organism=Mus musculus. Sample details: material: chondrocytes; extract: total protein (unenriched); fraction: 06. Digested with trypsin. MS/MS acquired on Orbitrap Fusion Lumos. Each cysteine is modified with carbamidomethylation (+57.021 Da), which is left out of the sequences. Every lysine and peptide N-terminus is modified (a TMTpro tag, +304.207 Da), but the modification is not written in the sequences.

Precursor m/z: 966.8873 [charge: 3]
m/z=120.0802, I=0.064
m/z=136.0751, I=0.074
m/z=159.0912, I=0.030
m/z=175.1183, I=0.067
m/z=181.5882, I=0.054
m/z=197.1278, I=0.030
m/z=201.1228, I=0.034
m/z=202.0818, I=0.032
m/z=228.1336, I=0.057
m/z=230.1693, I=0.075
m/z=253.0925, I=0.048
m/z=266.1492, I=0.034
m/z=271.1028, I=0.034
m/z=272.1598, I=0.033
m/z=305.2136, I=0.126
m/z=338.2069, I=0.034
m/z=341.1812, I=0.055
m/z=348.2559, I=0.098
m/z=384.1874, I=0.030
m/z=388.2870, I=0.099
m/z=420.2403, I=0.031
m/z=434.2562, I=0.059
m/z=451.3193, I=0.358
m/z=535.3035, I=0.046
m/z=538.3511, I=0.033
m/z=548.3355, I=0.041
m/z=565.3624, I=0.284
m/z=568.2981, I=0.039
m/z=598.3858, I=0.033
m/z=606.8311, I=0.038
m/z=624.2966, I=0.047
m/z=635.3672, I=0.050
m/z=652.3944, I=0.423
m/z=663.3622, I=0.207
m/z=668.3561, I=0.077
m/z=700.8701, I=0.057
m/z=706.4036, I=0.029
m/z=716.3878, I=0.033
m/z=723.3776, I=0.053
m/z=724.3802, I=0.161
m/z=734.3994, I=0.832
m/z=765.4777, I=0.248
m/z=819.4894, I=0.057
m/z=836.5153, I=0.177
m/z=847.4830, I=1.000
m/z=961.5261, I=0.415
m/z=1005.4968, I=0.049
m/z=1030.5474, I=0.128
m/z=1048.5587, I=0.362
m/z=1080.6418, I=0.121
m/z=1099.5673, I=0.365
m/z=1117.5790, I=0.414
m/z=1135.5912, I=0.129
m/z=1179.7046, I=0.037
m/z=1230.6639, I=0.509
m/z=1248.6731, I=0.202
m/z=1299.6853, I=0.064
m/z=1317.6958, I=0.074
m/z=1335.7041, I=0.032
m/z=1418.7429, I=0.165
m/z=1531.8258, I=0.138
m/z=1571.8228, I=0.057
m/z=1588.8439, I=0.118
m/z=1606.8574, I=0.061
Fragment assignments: y1 451.3193, y2 565.3624, y3 652.3944, y4 765.4777, y5 836.5153, y7 1080.6418, y8 1179.7046, b1 434.2562, b2 535.3035, b3 663.3622, b4 734.3994, b5 847.4830, b6 961.5261, b7 1048.5587, b8 1135.5912, b9 1248.6731, b10 1335.7041, b13 1606.8574, y2-NH3 548.3355, y5-NH3 819.4894, b4-H2O 716.3878, b7-H2O 1030.5474, b8-H2O 1117.5790, b9-H2O 1230.6639, b10-H2O 1317.6958, b11-H2O 1418.7429, b12-H2O 1531.8258, b13-H2O 1588.8439, a3 635.3672, a4 706.4036, internal SL 201.1228, internal NS 202.0818, internal IN 228.1336, internal TLG 272.1598, whole tag 305.2136
Rank 1: ETQAINSSLSTLGLVIMALSNK
Certainty: 99%
Not ruled out: none found
Modifications: only the fixed ones | Calculated mass: 2897.6393 Da | Share of listed intensity explained: 78%